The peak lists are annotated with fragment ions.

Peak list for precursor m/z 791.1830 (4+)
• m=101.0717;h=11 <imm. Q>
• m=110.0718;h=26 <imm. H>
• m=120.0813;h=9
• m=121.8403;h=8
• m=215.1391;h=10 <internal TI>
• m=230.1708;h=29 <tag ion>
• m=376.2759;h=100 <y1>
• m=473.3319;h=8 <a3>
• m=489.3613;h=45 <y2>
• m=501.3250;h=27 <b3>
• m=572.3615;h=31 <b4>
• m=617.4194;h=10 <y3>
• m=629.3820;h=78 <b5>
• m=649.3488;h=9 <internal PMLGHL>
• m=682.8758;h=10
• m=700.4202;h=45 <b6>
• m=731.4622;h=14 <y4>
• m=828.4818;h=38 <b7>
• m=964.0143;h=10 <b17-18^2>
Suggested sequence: [TMT6plex]-ISAAGAQPMLGHLHTETIEIMNQIK[TMT6plex] [90%]
Formula: C133[13C]8H235N35[15N]2O40S2 | Bond coverage: 9 of 24

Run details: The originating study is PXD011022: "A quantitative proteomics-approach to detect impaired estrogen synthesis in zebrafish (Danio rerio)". Material from Danio rerio was analysed. Zebrafish were exposed for 21 days to the aromatase inhibitor fadrozole at 0, 0.1, 1 and 10 µg/L in a fish short-term reproduction assay to link aromatase inhibition with reproductive effects. Liver and gonad proteomes of each sex were quantified by TMT-6plex, with the dose groups and replicates pooled into one multiplexed run per tissue. Sample details: material: liver; time: 21 days exposure. Peptides were generated by digestion with trypsin. The spectra were recorded on Q Exactive.